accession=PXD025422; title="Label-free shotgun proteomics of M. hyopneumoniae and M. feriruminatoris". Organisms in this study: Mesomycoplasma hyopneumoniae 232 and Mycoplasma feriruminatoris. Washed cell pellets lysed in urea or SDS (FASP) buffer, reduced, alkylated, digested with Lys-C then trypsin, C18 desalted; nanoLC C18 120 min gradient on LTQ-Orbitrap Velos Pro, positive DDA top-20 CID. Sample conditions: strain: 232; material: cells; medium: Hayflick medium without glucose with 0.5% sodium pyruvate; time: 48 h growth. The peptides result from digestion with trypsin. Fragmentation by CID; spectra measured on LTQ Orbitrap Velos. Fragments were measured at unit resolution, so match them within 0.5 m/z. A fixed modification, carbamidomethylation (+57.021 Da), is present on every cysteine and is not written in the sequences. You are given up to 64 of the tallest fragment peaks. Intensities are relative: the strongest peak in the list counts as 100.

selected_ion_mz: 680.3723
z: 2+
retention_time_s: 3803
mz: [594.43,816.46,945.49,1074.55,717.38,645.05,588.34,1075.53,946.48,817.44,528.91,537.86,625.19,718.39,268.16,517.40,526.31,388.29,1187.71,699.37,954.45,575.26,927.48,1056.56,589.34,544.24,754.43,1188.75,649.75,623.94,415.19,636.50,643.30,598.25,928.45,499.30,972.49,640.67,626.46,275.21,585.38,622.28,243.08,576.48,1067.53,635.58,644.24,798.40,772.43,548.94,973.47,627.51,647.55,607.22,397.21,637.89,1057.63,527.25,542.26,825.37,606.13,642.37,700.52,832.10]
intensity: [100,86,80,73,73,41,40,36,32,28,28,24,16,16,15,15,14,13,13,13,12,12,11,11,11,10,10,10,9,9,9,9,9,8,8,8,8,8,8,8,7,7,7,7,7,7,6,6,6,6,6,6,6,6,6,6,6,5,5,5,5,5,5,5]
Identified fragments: 275.21 = y2 +KK, 388.29 = y3 +I, 517.40 = y4 +E, 588.34 = y5 +A, 717.38 = y6 +E, 816.46 = y7 +V, 945.49 = y8 +E, 1074.55 = y9 +E, 537.86 = y9^2, 1187.71 = y10 +I, 594.43 = y10^2, 645.05 = y11^2 +T, 415.19 = b4, 544.24 = b5 +E, 643.30 = b6 +V, 772.43 = b7 +E, 972.49 = b9 +AE, 499.30 = y4-H2O, 699.37 = y6-H2O, 798.40 = y7-H2O, 927.48 = y8-H2O, 1056.56 = y9-H2O, 528.91 = y9-H2O^2, 585.38 = y10-H2O^2, 268.16 = b3-H2O, 397.21 = b4-H2O, 526.31 = b5-H2O, 754.43 = b7-H2O, 825.37 = b8-H2O, 954.45 = b9-H2O, 1067.53 = b10-H2O, 589.34 = y5+i, 700.52 = y6-H2O+i, 718.39 = y6+i, 817.44 = y7+i, 946.48 = y8+i, 973.47 = b9+i, 1057.63 = y9-H2O+i, 1075.53 = y9+i, 1188.75 = y10+i
Best hit: ATIEEVEAEIKK 99%
Elemental formula: C59H102N14O22
From protein: DUF1410 domain-containing protein (mhp446, Q600K9)
Position in protein: 1984-1995